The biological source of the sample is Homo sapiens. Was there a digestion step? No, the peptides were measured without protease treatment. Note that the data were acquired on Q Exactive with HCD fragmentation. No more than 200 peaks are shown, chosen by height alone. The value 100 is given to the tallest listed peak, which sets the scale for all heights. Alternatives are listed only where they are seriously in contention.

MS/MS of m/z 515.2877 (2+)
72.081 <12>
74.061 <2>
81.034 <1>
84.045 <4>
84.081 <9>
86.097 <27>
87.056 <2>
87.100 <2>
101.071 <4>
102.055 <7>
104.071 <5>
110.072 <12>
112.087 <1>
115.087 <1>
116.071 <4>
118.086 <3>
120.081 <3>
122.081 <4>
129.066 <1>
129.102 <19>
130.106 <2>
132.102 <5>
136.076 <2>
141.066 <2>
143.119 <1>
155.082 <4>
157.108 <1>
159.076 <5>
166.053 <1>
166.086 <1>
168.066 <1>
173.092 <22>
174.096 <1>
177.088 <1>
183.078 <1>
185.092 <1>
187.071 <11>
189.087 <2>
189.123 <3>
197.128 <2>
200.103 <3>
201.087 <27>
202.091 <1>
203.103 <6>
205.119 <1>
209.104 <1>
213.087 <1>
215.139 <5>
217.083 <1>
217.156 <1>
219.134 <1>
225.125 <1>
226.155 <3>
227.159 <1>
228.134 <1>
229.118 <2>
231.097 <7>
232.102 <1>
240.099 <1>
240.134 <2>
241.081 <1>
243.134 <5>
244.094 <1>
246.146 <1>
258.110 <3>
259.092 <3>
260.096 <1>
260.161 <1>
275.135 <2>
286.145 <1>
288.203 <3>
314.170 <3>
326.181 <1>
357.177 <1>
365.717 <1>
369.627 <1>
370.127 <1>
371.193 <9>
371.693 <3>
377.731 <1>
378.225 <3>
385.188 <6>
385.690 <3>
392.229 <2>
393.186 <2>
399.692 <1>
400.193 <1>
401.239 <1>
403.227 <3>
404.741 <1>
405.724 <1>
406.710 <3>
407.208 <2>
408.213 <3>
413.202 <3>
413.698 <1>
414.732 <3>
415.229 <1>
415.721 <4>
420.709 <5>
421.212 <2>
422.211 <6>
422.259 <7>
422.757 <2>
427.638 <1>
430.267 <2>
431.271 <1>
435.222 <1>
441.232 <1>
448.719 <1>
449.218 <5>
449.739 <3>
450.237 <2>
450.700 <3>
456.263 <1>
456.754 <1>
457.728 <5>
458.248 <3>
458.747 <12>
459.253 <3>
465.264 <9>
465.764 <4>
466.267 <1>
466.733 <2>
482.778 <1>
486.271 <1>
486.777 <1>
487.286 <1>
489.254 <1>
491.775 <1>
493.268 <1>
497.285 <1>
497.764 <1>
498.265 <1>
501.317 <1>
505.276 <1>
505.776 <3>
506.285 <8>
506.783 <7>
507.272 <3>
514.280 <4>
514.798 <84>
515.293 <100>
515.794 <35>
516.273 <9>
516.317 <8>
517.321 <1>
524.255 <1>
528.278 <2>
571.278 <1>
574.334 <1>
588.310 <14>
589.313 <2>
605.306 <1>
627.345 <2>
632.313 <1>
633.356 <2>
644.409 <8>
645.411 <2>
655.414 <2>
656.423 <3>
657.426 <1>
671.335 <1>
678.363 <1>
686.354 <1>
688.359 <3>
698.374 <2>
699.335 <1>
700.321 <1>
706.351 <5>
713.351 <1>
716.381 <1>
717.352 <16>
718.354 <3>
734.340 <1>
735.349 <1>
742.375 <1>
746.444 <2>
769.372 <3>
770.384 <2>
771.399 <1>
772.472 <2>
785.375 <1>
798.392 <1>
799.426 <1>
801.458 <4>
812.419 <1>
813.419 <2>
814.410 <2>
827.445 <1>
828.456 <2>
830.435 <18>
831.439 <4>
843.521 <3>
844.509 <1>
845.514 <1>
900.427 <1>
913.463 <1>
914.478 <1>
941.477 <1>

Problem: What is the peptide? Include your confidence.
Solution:
1. GEAQKIDRL (confidence 0.98)

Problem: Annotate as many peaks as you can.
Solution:
84.045	imm E-H2O
84.081	imm K-NH3
86.097	imm L/I
87.100	imm L/I iso1
101.071	imm Q
102.055	imm E
112.087	imm R-NH3
132.102	y1
159.076	a2
187.071	b2
240.099	b3-H2O
258.110	b3
288.203	y2
377.731	y6-H2O^2
378.225	y6-NH3^2
403.227	y3
422.259	y7^2
422.757	y7^2 iso1
441.232	b8-NH3^2
449.739	b8^2
450.237	b8^2 iso1
506.285	precursor-H2O^2
506.783	precursor-H2O^2 iso1
627.345	b6
644.409	y5
645.411	y5 iso1
742.375	b7
772.472	y6
843.521	y7